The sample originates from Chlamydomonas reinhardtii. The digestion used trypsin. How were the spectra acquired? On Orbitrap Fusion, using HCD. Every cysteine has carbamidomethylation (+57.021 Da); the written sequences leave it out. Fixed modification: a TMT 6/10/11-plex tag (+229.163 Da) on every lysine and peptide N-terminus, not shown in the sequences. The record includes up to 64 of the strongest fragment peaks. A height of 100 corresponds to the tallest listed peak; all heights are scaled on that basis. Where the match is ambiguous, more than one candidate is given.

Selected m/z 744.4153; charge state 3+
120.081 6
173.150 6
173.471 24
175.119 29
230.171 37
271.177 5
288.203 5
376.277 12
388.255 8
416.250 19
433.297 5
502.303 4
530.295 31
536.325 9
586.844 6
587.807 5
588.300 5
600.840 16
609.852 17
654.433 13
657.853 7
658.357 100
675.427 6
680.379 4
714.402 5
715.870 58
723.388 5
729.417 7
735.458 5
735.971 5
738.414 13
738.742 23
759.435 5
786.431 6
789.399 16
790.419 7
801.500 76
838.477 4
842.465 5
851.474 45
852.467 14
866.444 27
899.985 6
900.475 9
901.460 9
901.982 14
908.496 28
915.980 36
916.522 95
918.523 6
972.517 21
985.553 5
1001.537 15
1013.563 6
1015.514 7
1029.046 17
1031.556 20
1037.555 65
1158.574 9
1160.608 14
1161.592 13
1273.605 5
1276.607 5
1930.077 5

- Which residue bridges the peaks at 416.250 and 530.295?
  For a gap of 114.045, the match is asparagine (N), with residue mass 114.043.

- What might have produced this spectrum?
  WNPSKEN[+0.9840]DFPGVILR
Match confidence: very high

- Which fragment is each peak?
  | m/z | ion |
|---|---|
| 175.12 | y1 |
| 288.20 | y2 |
| 654.43 | y6 |
| 801.50 | y7 |
| 916.52 | y8 |
| 1031.56 | y9 |
| 1160.61 | y10 |
| 759.44 | y11^2+ |
| 851.47 | y13^2+ |
| 908.50 | y14^2+ |
| 416.25 | b1 |
| 530.30 | b2 |
| 536.33 | b5^2+ |
| 600.84 | b6^2+ |
| 658.36 | b7^2+ |
| 715.87 | b8^2+ |
| 789.40 | b9^2+ |
| 866.44 | b11^2+ |
| 915.98 | b12^2+ |
| 972.52 | b13^2+ |
| 1029.05 | b14^2+ |
| 271.18 | y2-NH3 |
| 842.47 | y13-H2O^2+ |
| 899.99 | y14-NH3^2+ |
| 388.26 | a1 |
| 502.30 | a2 |
| 738.41 | precursor-H2O^3+ |
| 738.74 | precursor-NH3^3+ |
| 120.08 | imm. F |
| 230.17 | intact tag |

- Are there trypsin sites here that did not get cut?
  Total missed: 1 (after K5).

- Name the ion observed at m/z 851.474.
  Identity of m/z 851.474: y13^2+ - the last 13 residues (PSKENDFPGVILR), charge 2+.